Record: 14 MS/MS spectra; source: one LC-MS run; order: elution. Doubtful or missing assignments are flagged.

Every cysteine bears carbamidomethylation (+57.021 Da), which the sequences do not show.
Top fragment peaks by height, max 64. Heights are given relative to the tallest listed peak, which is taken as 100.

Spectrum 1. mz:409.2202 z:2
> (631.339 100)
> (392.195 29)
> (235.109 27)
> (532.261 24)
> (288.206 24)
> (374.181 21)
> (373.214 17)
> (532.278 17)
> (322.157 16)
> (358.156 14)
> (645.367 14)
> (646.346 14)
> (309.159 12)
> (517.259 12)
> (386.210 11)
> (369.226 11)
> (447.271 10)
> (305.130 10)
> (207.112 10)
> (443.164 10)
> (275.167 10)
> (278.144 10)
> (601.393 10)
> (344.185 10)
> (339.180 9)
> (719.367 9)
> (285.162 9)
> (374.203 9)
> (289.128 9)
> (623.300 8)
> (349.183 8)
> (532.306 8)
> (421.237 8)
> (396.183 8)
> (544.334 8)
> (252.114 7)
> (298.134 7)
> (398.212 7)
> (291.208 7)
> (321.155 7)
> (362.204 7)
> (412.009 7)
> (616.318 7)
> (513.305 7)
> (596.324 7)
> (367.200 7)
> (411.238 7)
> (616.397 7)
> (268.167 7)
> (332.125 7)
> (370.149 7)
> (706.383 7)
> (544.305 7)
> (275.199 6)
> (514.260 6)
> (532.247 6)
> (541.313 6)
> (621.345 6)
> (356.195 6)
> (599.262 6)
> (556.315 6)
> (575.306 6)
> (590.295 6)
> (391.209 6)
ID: no confident match

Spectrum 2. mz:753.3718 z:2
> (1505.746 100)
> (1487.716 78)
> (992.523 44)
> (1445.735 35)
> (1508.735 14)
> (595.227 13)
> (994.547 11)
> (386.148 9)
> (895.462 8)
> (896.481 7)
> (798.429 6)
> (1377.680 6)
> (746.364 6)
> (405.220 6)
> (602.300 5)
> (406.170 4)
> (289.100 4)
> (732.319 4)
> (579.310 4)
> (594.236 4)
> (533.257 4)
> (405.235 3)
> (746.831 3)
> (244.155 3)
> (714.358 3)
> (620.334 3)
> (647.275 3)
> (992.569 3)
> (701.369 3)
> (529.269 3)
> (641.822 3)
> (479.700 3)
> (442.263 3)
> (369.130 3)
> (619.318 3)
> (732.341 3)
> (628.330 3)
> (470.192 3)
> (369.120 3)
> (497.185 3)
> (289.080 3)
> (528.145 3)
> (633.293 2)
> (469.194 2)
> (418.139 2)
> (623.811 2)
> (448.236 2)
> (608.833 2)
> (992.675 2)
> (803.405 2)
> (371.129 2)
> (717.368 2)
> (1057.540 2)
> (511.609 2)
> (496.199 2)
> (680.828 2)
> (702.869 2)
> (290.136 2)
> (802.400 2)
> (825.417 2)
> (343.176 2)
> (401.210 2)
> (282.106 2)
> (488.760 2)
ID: unidentified

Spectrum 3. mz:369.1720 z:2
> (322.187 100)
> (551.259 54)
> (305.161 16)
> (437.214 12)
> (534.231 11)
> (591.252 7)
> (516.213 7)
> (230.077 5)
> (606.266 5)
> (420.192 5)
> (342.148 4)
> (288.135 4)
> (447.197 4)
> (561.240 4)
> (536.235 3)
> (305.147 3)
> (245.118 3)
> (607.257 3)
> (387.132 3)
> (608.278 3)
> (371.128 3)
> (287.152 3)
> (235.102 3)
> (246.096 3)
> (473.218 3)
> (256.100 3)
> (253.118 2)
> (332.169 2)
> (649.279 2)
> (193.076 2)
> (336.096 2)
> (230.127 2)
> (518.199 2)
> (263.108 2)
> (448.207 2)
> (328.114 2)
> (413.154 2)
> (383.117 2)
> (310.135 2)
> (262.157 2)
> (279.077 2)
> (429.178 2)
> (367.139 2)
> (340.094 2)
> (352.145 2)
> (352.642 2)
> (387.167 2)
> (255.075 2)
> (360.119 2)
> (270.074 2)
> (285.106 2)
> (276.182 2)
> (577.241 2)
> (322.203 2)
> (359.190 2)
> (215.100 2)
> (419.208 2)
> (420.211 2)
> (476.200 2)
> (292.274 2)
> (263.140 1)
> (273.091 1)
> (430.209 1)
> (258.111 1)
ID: unidentified

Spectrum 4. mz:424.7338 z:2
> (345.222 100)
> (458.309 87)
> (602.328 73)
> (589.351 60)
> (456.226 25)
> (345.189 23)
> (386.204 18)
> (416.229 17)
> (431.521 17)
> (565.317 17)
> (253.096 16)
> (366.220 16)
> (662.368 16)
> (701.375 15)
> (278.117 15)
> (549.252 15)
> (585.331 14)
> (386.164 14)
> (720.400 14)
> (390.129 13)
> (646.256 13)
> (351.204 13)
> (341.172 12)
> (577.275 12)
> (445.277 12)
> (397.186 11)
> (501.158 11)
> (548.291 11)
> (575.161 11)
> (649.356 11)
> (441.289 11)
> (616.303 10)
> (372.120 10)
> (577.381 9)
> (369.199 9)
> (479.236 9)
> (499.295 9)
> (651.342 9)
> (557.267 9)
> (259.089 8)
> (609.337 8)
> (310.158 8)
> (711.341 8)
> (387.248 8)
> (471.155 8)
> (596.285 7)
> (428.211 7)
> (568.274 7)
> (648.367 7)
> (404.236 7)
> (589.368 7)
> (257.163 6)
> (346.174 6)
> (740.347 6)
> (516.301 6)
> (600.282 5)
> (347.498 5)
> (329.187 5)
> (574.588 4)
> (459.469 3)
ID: none found

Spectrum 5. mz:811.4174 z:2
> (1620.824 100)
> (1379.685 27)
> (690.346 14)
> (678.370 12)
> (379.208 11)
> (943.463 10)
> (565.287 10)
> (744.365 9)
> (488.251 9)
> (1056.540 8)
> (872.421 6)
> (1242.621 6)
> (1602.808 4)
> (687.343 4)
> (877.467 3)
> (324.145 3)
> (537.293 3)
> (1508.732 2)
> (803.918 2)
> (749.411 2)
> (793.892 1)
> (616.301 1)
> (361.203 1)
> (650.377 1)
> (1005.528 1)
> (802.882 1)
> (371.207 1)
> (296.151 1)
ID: no peptide assigned
Part of the spectrum fits: IQHWIAQGAQPTDR [z=2] - b3 379.208, b4 565.287, y5 616.301, b5 678.370, y6 687.343, y7 744.365, b6 749.411, y8 872.421, b7 877.467, y9 943.463, b9 1005.528, y10 1056.540, y11 1242.621, y12 1379.685

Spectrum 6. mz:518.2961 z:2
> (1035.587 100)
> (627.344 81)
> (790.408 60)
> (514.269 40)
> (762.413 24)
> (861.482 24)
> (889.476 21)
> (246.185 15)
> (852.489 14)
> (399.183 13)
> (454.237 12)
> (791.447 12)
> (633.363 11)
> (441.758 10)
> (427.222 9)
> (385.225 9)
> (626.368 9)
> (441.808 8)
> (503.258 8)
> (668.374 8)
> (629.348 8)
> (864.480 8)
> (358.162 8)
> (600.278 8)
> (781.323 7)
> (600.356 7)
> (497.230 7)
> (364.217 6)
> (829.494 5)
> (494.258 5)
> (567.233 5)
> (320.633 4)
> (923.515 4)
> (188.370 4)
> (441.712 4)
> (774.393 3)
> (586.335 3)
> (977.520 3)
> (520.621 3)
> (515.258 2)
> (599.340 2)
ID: unassigned

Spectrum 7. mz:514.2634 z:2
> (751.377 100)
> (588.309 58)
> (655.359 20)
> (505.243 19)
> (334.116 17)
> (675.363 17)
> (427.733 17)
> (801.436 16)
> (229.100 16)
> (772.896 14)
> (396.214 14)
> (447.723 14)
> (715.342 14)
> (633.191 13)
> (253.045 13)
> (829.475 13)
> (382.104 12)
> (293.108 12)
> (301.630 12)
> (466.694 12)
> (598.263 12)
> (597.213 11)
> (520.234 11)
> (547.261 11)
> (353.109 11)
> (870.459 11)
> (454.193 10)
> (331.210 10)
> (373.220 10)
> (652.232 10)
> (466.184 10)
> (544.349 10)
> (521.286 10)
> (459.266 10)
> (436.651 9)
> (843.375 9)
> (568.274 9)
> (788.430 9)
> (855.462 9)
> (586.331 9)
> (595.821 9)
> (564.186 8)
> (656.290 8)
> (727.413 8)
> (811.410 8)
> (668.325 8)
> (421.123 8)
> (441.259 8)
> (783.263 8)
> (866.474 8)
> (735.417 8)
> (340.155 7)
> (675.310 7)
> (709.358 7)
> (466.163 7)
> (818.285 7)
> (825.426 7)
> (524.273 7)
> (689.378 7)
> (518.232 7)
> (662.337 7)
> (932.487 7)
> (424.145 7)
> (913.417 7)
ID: YLYEQVGR
Reliability: very likely
Protein's organism: Brucella abortus
Order not fixed by the main ion series: Y1-L2, V6-R8
Fragment ions:
y3 331.210
y4-H2O 441.259
y4 459.266
y5 588.309
y6 751.377

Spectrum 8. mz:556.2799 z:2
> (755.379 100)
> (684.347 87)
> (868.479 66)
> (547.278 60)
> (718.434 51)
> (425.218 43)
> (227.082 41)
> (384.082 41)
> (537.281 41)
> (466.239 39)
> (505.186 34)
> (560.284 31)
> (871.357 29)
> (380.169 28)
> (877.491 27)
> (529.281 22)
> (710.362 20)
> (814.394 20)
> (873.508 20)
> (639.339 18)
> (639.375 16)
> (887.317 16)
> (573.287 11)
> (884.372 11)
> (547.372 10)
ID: unknown

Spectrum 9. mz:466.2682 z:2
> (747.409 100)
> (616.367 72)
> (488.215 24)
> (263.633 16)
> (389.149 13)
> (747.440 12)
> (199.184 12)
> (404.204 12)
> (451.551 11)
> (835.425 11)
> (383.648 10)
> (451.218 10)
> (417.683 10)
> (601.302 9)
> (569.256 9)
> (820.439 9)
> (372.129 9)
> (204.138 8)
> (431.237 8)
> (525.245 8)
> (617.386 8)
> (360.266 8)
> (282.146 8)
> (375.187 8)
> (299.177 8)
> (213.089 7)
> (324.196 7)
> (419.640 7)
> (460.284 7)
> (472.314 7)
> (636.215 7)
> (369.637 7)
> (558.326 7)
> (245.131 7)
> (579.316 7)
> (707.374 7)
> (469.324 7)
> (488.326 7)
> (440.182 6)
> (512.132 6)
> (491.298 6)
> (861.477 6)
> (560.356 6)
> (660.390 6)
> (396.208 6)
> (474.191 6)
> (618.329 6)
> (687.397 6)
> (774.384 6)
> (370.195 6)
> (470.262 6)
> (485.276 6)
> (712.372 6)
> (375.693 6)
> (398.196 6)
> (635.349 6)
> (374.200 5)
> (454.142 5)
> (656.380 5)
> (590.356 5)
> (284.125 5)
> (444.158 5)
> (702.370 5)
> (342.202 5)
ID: no confident match

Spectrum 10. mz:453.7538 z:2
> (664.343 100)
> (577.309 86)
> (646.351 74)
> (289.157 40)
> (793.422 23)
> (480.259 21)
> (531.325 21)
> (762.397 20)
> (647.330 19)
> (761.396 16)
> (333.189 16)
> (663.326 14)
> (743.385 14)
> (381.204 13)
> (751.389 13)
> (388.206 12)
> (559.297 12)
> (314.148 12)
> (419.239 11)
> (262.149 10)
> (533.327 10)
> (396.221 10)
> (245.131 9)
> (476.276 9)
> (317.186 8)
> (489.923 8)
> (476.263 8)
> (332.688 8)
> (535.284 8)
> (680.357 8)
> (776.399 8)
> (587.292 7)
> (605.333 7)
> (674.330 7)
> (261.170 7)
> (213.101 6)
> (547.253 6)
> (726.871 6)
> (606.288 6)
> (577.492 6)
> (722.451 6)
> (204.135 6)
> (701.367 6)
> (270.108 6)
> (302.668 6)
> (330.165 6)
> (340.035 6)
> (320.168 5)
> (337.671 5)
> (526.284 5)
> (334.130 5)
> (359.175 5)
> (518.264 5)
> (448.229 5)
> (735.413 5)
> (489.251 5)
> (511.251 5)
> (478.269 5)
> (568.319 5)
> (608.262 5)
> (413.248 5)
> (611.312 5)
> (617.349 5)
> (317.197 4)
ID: not identified
Part of the spectrum fits: FPSPFASR [z=2] - b2 245.131, y2 262.149, y3 333.189, y4 480.259, y5 577.309, y6 664.343, y7 761.396

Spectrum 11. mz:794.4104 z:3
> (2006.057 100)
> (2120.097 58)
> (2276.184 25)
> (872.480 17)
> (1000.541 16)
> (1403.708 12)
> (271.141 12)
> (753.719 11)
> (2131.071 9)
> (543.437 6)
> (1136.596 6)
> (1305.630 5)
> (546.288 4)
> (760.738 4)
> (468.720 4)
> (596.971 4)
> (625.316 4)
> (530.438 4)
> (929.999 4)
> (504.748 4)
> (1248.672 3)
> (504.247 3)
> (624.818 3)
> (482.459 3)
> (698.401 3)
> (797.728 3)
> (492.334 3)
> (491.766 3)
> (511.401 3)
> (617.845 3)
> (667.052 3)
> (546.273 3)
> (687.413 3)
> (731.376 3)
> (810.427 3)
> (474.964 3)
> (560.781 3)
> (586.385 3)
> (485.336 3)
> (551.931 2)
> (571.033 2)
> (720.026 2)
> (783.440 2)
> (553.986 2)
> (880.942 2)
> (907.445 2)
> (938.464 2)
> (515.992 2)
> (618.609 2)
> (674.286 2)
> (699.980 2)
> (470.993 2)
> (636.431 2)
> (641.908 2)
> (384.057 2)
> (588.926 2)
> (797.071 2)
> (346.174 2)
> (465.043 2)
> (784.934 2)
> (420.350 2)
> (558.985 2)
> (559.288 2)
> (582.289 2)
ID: no confident match

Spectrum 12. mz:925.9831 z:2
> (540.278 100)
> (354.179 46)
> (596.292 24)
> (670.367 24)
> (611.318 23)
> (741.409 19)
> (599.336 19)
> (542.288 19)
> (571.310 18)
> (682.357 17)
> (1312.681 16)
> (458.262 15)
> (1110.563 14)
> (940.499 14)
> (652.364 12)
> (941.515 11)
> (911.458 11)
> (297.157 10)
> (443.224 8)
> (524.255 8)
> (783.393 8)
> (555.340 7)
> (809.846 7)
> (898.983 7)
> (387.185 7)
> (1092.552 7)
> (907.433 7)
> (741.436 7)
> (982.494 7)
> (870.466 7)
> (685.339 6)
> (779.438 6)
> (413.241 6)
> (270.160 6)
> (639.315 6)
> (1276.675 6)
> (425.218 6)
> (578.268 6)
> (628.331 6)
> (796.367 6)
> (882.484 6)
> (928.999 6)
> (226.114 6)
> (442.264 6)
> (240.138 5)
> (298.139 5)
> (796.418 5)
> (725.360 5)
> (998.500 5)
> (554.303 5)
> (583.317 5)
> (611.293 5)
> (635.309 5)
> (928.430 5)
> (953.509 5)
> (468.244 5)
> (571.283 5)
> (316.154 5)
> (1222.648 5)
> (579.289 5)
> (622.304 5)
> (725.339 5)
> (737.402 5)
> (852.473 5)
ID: ASVGGREVAIGADRYMAK
Reliability: long shot
Fragment ions:
b3-H2O 240.138
b4-H2O 297.157
b5-H2O 354.179
b7-H2O 639.315
b14^2 670.367
y6 783.393
y8 911.458

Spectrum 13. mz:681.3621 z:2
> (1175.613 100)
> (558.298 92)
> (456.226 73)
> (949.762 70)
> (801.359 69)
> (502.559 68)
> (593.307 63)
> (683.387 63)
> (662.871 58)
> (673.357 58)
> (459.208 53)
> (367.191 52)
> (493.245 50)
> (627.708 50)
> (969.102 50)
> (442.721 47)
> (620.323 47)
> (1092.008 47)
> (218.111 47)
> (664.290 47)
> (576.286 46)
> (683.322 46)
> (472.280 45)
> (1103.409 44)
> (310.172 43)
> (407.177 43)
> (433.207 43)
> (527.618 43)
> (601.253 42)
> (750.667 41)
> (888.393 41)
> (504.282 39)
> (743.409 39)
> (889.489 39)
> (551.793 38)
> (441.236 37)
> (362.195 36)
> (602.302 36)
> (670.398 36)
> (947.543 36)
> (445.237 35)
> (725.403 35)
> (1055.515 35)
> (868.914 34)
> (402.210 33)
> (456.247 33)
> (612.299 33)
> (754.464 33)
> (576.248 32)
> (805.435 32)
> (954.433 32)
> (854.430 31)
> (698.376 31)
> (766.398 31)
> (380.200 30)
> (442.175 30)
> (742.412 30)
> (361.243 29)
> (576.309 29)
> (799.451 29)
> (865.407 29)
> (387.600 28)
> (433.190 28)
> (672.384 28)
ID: SVGTQFAIFTYK
Reliability: toss-up
Fragment ions:
y2 310.172
y7^2 445.237
y4 558.298
b6-H2O 602.302
y6 742.412
y7 889.489
y10 1175.613

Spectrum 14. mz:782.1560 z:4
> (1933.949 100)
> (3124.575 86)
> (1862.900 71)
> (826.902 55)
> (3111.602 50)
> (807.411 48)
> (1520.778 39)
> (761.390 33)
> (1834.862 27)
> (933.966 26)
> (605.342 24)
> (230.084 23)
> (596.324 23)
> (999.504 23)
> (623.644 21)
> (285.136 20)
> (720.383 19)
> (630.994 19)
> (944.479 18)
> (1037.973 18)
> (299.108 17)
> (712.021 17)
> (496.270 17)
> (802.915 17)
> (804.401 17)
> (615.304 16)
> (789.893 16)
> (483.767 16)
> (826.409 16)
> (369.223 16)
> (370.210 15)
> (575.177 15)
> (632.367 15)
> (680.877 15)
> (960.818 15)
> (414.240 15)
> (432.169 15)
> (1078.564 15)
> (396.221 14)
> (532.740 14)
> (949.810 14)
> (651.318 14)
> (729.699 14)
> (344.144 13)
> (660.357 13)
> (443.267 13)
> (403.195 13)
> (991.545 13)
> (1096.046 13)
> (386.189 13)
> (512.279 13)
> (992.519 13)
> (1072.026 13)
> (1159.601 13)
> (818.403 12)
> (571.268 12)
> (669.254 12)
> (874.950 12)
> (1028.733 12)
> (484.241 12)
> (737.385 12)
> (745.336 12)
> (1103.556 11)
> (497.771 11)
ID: none found

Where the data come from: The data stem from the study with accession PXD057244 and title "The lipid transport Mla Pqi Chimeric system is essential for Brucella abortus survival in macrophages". Taxonomy: Brucella abortus. Experimental condition: material: cell lysate; extract: Strep-tag affinity pull-down of MpcA (MagStrep XT beads). Digestion: trypsin. The instrument was timsTOF Pro.